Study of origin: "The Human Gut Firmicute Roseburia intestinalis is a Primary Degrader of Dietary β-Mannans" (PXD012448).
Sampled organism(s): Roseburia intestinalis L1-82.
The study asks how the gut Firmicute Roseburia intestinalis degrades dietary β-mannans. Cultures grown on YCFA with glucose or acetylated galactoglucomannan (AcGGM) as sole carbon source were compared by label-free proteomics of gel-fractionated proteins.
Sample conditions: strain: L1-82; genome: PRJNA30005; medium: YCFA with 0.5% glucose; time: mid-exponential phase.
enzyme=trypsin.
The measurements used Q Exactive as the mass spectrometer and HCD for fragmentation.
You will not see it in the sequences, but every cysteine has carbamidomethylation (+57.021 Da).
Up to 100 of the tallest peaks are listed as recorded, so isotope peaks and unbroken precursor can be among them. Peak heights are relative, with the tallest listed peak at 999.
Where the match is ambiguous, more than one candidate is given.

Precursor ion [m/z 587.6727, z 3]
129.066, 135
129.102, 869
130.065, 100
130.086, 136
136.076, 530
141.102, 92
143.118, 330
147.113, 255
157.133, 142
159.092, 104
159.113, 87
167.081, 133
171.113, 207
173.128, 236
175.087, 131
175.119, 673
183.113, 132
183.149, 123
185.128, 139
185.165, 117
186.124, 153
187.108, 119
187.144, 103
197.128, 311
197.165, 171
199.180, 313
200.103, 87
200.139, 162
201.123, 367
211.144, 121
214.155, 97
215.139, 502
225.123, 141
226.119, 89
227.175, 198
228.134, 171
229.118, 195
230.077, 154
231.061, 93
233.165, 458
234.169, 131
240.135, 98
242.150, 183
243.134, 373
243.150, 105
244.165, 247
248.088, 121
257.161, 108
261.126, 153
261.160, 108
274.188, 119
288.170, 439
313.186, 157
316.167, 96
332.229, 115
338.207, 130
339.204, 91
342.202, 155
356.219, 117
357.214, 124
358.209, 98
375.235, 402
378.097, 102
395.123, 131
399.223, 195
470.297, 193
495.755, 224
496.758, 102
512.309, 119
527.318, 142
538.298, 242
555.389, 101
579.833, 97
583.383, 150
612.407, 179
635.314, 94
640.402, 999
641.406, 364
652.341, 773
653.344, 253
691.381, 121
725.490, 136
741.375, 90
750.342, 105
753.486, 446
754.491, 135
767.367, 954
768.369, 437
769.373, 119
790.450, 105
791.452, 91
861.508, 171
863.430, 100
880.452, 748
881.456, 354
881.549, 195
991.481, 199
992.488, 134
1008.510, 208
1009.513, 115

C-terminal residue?
R, that is, arginine.

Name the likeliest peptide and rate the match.
KIDILGIQLDNYTVR (confidence 99%)

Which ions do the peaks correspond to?
* 136.076 = imm Y
* 175.119 = y1
* 257.161 = y2-NH3
* 274.188 = y2
* 339.204 = b3-H2O
* 342.202 = internal IDI
* 357.214 = b3
* 358.209 = y3-NH3
* 375.235 = y3
* 399.223 = internal DILG
* 470.297 = b4
* 495.755 = y8-H2O^2+
* 538.298 = y4
* 555.389 = a5
* 583.383 = b5
* 612.407 = a6
* 635.314 = y5-NH3
* 640.402 = b6
* 641.406 = b6 isotope
* 652.341 = y5
* 653.344 = y5 isotope
* 725.490 = a7
* 750.342 = y6-NH3
* 753.486 = b7
* 754.491 = b7 isotope
* 767.367 = y6
* 768.369 = y6 isotope
* 769.373 = y6 2nd isotope
* 863.430 = y7-NH3
* 880.452 = y7
* 881.456 = y7 isotope
* 881.549 = b8
* 991.481 = y8-NH3
* 992.488 = y8-NH3 isotope
* 1008.510 = y8
* 1009.513 = y8 isotope

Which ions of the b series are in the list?
b3, b4, b5, b6, b7 and b8.

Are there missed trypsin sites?
Yes: after K1 (1 in all).